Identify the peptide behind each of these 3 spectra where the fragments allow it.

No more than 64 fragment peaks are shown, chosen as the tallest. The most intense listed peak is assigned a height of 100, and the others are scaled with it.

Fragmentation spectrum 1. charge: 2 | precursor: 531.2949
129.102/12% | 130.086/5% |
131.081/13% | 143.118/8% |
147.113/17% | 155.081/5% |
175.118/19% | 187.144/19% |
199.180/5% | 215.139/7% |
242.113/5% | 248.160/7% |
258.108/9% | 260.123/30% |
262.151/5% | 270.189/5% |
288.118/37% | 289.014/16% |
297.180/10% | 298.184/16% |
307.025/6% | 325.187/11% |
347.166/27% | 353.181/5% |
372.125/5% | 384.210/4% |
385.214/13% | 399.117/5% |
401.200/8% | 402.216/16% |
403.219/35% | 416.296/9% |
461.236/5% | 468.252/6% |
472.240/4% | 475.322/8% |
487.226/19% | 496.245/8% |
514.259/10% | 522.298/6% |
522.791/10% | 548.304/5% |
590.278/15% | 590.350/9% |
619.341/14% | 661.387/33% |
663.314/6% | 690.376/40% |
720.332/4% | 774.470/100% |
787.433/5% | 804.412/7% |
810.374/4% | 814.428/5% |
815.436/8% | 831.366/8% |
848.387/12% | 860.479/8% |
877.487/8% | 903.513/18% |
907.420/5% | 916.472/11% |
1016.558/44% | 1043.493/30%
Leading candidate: [Carbamidomethyl]-TELADKVTK (0.60); or TE[Carbamidomethyl]LADKVTK (0.10); or other (0.30)
The peaks do not settle the modification site.
Explained peaks (first sequence): 129.102 (y1-H2O); 130.086 (y1-NH3); 131.081 (a1); 147.113 (y1); 248.160 (y2); 260.123 (a2); 288.118 (b2); 401.200 (b3); 472.240 (b4); 475.322 (y4); 590.350 (y5); 661.387 (y6); 774.470 (y7); 814.428 (b7); 903.513 (y8)

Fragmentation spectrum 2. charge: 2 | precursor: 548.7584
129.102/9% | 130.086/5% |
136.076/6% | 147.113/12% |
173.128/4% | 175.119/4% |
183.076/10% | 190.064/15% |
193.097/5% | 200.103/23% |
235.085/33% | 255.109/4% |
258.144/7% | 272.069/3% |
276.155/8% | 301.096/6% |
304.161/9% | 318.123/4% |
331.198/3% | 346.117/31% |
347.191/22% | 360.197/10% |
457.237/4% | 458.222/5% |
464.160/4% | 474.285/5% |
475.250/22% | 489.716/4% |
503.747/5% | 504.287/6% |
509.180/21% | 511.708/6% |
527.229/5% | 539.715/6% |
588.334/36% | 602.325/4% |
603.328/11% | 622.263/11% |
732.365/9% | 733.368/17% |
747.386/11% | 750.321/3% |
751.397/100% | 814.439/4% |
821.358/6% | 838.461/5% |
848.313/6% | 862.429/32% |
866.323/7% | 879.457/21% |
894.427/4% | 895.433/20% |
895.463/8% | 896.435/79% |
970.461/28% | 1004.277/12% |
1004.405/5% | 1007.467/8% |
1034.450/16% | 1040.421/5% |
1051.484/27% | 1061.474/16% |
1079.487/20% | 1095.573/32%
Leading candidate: [Carbamidomethyl]-C[Carbamidomethyl]QYLQAEK (0.90)
Explained peaks: 129.102 (y1-H2O); 130.086 (y1-NH3); 136.076 (immonium Y); 147.113 (y1); 190.064 (a1); 200.103 (QA internal); 258.144 (y2-H2O); 276.155 (y2); 318.123 (a2); 346.117 (b2); 347.191 (y3); 457.237 (y4-H2O); 458.222 (y4-NH3); 475.250 (y4); 509.180 (b3); 588.334 (y5); 622.263 (b4); 750.321 (b5); 751.397 (y6); 821.358 (b6); 862.429 (y7-NH3); 879.457 (y7)

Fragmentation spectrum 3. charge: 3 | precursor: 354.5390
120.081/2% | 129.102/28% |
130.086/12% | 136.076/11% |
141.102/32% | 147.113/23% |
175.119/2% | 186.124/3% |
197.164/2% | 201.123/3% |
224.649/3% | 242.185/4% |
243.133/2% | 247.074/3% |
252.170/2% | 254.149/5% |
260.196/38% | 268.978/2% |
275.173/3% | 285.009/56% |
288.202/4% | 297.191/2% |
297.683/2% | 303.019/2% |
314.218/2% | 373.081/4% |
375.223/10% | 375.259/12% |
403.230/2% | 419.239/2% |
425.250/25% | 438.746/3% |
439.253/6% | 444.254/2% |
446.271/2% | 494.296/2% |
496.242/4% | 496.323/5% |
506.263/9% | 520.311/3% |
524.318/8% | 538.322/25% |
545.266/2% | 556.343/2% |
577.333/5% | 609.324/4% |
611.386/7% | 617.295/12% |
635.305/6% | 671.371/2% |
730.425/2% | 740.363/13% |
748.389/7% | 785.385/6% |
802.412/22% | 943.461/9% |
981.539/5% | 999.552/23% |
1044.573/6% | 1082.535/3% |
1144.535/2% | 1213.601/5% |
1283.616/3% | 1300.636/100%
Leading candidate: [Carbamidomethyl]-KKLEMDLK (0.70); or K[Carbamidomethyl]KLEMDLK (0.20)
The peaks do not settle the modification site.
Explained peaks (first sequence): 129.102 (y1-H2O); 130.086 (y1-NH3); 147.113 (y1); 186.124 (b1); 242.185 (y2-H2O); 260.196 (y2); 297.191 (b2-NH3); 314.218 (b2); 375.223 (y3); 438.746 (y7++); 506.263 (y4); 556.343 (b4); 617.295 (y5-H2O); 635.305 (y5); 748.389 (y6); 785.385 (b6-NH3); 802.412 (b6)

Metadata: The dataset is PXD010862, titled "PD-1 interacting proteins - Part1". organism=Mus musculus. The study identifies proteins interacting with the coinhibitory receptor PD-1 in primary mouse CD4+ effector T cells by affinity purification of endogenously Twin-Strep-tagged PD-1 followed by mass spectrometry. Cells from PD-1-OST knock-in mice and from wild-type control mice were left unstimulated or treated with pervanadate for 2, 5 or 15 min, in three independent biological replicates. Digestion: trypsin. These spectra were measured on Orbitrap Fusion Lumos. Note that fragments of known charge are reported as if singly charged.